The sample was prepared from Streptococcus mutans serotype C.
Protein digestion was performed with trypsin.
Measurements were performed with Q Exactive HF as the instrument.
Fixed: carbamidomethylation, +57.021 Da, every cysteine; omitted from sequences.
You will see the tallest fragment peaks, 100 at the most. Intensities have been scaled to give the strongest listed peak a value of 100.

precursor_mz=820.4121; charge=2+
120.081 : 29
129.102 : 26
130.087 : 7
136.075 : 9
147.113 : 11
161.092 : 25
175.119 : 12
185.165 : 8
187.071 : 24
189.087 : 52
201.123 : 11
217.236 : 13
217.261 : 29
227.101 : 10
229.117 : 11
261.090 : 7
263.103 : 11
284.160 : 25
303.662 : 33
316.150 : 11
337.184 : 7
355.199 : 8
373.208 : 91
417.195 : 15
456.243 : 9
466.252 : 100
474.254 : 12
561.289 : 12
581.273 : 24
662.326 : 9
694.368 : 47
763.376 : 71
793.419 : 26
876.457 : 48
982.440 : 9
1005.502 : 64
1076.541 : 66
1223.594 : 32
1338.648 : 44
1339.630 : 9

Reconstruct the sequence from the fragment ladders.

The neutral mass is 1638.810 Da for the 2+ precursor at m/z 820.4121.

y ions in order from the C-terminus, measured from water plus a proton (19.018):
y1 147.113: +128.095 = K
y3 373.208: +226.095 = a gap (could be E + P, in either order)
y4 474.254: +101.046 = T
y5 561.289: +87.035 = S
y6 662.326: +101.037 = T
y7 763.376: +101.050 = T
y8 876.457: +113.081 = L/I
y9 1005.502: +129.045 = E
y10 1076.541: +71.039 = A
y11 1223.594: +147.053 = F
What is left from the last y ion to MH+: 416.22 = unidentified residues

b ladder, starting at 1.007 for a proton, read from the N-terminus:
b2 189.087: +188.080 = a gap (could be G + M, or S + T, in either order)
b4 417.195: +228.108 = a gap (could be D + L/I, or E + V, or M + P, in either order)

Combined: [188.080 Da][228.108 Da]FAELTTST[226.095 Da]K. These steps give only the mass of each gap. L = Leu or Ile.

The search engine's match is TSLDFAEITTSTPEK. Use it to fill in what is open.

188.080 Da is TS, whose residues add up to 188.080.
228.108 Da is LD, whose residues add up to 228.111.
226.095 Da is PE, whose residues add up to 226.095.
Total: 1638.799 Da calculated, 1638.810 Da from the precursor.

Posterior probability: 99%
Fragment matches: imm. F at 120.081, y1-18 at 129.102, y1-17 at 130.087, y1 at 147.113, a2 at 161.092, b2 at 189.087, int(SL) at 201.123, int(PE) at 227.101, int(LD) at 229.117, int(DF) at 263.103, b3-18 at 284.160, int(SLD) at 316.150, y3-18 at 355.199, y3 at 373.208, b4 at 417.195, y4-18 at 456.243, y4 at 474.254, y5 at 561.289, y6 at 662.326, y7 at 763.376, y8 at 876.457, y9 at 1005.502, y10 at 1076.541, y11 at 1223.594, y12 at 1338.648